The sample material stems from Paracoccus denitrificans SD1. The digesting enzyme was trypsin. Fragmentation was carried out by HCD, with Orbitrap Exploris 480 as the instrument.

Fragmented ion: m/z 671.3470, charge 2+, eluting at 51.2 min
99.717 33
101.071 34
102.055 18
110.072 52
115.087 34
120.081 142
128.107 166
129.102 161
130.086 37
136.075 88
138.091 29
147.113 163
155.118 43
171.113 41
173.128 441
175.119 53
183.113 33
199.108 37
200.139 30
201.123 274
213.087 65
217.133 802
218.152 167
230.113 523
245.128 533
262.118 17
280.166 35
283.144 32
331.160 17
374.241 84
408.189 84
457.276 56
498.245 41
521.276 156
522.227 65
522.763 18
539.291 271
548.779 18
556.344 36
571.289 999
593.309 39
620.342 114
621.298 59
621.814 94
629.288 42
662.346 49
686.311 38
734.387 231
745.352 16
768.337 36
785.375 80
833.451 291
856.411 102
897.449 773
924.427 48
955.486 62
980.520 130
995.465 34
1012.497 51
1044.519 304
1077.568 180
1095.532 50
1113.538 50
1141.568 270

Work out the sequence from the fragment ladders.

Precursor neutral mass is 1340.679 Da (m/z 671.3470, charge state 2+).

y series, C-terminal end first, starting from the mass of water plus a proton (19.018):
y1 147.113: +128.095 = K
y2 218.152: +71.039 = A
y ion 374.241: +156.089 = a gap that may be R, or G + V (this step gives no order)
y ion 521.276: +147.035 = M(+15.99)
y ion 620.342: +99.066 = V
y ion 734.387: +114.045 = N
y ion 897.449: +163.062 = Y
y ion 1044.519: +147.070 = F
y ion 1141.568: +97.049 = P
Remaining mass between the last y ion and MH+: 200.12 = a gap that may be L/I + S, or T + V (this step gives no order)

So far the sequence reads [200.12]PFYNVM[Oxidation][156.089]AK, with masses in place of the unread parts.

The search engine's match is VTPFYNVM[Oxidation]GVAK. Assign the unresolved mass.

200.12 = VT (calculated 200.116)
156.089 = GV (calculated 156.090)
Peptide mass: 1340.680 Da (calculated).

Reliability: 99%
Peaks accounted for:
571.289	y10++
217.133	int(PF-CO)
897.449	y8
245.128	int(PF)
173.128	a2
1044.519	y9
833.451	y8-CH4SO
201.123	b2
539.291	y10-CH4SO++
1141.568	y10
734.387	y7
1077.568	y10-CH4SO
218.152	y2
147.113	y1
129.102	y1-H2O
521.276	y5
120.081	immonium F
980.520	y9-CH4SO
620.342	y6
621.814	y11++
136.075	immonium Y
408.189	int(PFY)
374.241	y4
457.276	y5-CH4SO
662.346	prec-H2O++
171.113	int(VA)
199.108	int(TP)
130.086	y1-NH3
768.337	int(PFYNVM[Oxidation])
556.344	y6-CH4SO
280.166	b3-H2O
183.113	b2-H2O
200.139	y2-H2O
522.763	y9++